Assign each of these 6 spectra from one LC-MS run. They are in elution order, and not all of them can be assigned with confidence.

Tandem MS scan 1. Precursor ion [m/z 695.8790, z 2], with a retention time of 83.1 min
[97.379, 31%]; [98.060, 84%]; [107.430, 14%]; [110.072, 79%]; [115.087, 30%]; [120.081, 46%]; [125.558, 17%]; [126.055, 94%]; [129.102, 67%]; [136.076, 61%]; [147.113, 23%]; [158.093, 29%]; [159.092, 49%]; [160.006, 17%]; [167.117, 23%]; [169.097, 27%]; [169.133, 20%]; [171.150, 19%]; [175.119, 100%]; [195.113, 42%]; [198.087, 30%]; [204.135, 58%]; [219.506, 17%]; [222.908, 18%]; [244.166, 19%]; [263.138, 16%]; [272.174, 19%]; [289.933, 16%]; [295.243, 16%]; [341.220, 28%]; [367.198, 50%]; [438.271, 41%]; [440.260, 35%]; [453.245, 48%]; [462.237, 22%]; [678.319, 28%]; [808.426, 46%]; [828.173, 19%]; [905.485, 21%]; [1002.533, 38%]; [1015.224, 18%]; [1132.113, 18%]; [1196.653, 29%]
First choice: PPPPPPPAAEPPAR
Confidence: highly likely
Next best: none found
PTMs: none; Precursor mass error: +2.1 ppm; Matched intensity: 27%
Fragment annotation: {"158.093": "y1-NH3", "167.117": "a2", "175.119": "y1", "195.113": "b2", "440.260": "y4", "453.245": "y9++", "808.426": "y8", "905.485": "y9", "1002.533": "y10", "1196.653": "y12"}

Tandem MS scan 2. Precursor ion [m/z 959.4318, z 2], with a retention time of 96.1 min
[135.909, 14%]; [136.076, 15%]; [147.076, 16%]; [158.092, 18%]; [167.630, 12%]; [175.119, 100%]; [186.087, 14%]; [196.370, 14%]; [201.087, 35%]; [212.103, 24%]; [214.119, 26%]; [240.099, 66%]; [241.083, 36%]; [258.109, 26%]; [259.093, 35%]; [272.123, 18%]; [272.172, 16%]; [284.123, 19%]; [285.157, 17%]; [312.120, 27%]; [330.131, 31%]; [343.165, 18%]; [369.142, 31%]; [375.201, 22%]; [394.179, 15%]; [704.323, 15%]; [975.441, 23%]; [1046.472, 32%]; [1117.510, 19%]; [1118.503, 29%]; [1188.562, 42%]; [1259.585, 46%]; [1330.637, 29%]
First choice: EQEEAAAAAAAAEAEEAER with an M+1 precursor
Confidence: almost certain
Next best: none found
PTMs: none; Matched intensity: 79%
Fragment annotation: {"158.092": "y1-NH3", "175.119": "y1", "201.087": "EA internal", "214.119": "AAA internal", "240.099": "b2-H2O", "241.083": "b2-NH3", "258.109": "b2", "259.093": "EE internal", "272.123": "EAA internal", "285.157": "AAAA internal", "312.120": "EEA-H2O internal", "330.131": "EEA internal", "343.165": "EAAA internal", "369.142": "b3-H2O", "375.201": "y3", "704.323": "y6", "975.441": "y9", "1046.472": "y10", "1117.510": "y11", "1188.562": "y12", "1259.585": "y13", "1330.637": "y14"}

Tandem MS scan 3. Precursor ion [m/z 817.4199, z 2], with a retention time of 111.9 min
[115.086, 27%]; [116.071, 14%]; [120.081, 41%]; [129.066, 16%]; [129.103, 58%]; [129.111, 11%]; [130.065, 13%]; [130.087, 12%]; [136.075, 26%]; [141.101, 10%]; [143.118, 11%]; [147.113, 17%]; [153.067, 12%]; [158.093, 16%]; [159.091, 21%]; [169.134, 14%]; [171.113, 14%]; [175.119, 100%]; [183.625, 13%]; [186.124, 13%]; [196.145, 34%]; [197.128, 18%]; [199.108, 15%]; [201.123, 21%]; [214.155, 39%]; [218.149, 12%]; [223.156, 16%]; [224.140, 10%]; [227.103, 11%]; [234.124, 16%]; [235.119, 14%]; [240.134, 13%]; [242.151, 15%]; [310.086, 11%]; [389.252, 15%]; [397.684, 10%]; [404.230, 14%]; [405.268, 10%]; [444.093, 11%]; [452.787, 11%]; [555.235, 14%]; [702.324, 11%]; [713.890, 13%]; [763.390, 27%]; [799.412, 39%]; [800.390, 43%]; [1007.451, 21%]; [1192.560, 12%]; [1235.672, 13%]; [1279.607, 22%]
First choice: QLISGKEDAANNFAR
Confidence: highly likely
Next best: none found
PTMs: none; Precursor mass error: +2.0 ppm; Matched intensity: 31%
Fragment annotation: {"120.081": "imm F", "158.093": "y1-NH3", "175.119": "y1", "214.155": "a2", "224.140": "b2-H2O", "242.151": "b2", "763.390": "y7", "1007.451": "y9", "1192.560": "y11", "1279.607": "y12"}

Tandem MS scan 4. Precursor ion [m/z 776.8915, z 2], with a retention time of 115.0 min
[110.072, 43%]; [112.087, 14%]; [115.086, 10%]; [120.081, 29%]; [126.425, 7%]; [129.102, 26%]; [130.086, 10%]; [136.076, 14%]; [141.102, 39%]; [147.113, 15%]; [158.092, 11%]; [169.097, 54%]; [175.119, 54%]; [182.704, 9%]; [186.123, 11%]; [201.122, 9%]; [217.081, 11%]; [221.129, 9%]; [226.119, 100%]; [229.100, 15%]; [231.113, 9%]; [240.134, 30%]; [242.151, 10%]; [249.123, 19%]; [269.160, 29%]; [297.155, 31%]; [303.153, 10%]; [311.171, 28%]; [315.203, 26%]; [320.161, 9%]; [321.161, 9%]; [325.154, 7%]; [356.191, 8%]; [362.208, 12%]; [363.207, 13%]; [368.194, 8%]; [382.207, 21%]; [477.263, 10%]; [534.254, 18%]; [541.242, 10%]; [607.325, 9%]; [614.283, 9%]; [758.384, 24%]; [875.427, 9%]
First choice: PAGAPAAAAAAAGAASGDGK
Confidence: more likely than not
Next best: none found
Fragment annotation: {"129.102": "y1-H2O", "130.086": "y1-NH3", "141.102": "a2", "147.113": "y1", "169.097": "b2", "186.123": "y2-H2O", "226.119": "b3", "240.134": "APA internal", "269.160": "a4", "297.155": "b4", "311.171": "APAA internal", "382.207": "PAAAA internal", "534.254": "y6", "607.325": "b8", "875.427": "y11"}

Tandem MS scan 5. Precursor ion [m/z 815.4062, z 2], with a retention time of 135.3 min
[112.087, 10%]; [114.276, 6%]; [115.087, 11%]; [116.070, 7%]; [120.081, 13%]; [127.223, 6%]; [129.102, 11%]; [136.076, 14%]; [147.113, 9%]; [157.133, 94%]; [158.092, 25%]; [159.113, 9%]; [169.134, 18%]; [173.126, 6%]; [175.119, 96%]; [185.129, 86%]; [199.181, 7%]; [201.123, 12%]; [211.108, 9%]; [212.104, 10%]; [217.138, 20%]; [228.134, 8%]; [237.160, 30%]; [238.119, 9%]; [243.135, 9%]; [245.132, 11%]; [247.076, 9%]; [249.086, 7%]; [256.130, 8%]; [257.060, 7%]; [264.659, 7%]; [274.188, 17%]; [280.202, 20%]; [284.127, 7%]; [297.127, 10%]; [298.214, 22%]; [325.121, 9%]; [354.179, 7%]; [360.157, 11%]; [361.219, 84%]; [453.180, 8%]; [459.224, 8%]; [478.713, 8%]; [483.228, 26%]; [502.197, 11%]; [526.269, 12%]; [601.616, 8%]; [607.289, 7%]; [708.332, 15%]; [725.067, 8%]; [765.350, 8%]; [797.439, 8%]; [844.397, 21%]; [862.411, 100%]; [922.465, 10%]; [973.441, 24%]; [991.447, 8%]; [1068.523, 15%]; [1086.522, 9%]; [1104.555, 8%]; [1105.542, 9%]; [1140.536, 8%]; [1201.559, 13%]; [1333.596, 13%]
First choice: AILMDLE(-18.01)PGTMDSVR
Confidence: about even
Next best: AILMD(-18.01)LEPGTMDSVR, less likely
Fragment annotation for the first candidate: {"112.087": "imm R-NH3", "157.133": "a2", "158.092": "y1-NH3", "175.119": "y1", "185.129": "b2", "217.138": "LM-CO internal", "238.119": "PGT-H2O internal", "245.132": "LM internal", "247.076": "MD internal", "256.130": "PGT internal", "274.188": "y2", "280.202": "b3-H2O", "298.214": "b3", "360.157": "LMD internal", "361.219": "y3", "459.224": "y4-NH3", "478.713": "y9-NH3++", "502.197": "PGTMD internal", "526.269": "b5-H2O", "607.289": "y5", "708.332": "y6", "765.350": "y7", "844.397": "y8-H2O", "862.411": "y8", "922.465": "b9", "973.441": "y9", "1068.523": "y10-H2O", "1086.522": "y10", "1201.559": "y11"}

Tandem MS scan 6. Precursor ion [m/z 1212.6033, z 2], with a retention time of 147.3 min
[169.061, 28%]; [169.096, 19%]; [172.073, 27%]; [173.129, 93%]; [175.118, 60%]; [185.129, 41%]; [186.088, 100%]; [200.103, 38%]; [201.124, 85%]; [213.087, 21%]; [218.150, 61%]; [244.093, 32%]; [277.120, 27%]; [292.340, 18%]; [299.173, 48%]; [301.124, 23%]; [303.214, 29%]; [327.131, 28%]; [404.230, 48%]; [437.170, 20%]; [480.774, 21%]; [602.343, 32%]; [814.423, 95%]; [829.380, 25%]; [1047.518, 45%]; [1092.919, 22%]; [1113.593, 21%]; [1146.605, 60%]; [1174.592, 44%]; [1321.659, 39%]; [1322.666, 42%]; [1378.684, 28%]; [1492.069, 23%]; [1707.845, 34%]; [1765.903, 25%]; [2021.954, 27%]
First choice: GQIFRPDNFVFGQTGAGNNWAK
Confidence: highly likely
Next best: none found
PTMs: none; Precursor mass error: +6.2 ppm; Matched intensity: 55%
Fragment annotation: {"169.061": "b2-NH3", "172.073": "GN internal", "186.088": "b2", "201.124": "y2-NH3", "213.087": "PD internal", "218.150": "y2", "299.173": "b3", "327.131": "PDN internal", "404.230": "y3", "602.343": "b5", "814.423": "b7", "1146.605": "a10", "1174.592": "b10", "1321.659": "b11", "1322.666": "b11 M+1", "1378.684": "b12"}

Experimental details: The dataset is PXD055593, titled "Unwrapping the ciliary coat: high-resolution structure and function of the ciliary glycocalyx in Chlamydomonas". Species of origin: Chlamydomonas reinhardtii. The study characterises the ciliary glycocalyx of Chlamydomonas reinhardtii, whose main component is the mucin-like glycoprotein FMG1B, using cryo-EM, cryo-ET and proteomics, and compares wild type with fmg1b and fmg1a-fmg1b mutants. The runs deposited here are in-source CID LC-MS/MS analyses of isolated cilia from the wild-type strain, used to identify N-glycosites of FMG1B. Isolated cilia lysed in Tris/SDS buffer with sonication, 60 µg protein digested with trypsin and desalted; nano-LC on a 50 cm C18 column, Q Exactive HF, in-source collision-induced dissociation MS/MS for N-glycopeptide identification. Experimental condition: strain: M32; genotype: wild type; material: isolated cilia. Enzyme: trypsin. Spectra were acquired by HCD fragmentation; the instrument was Q Exactive HF.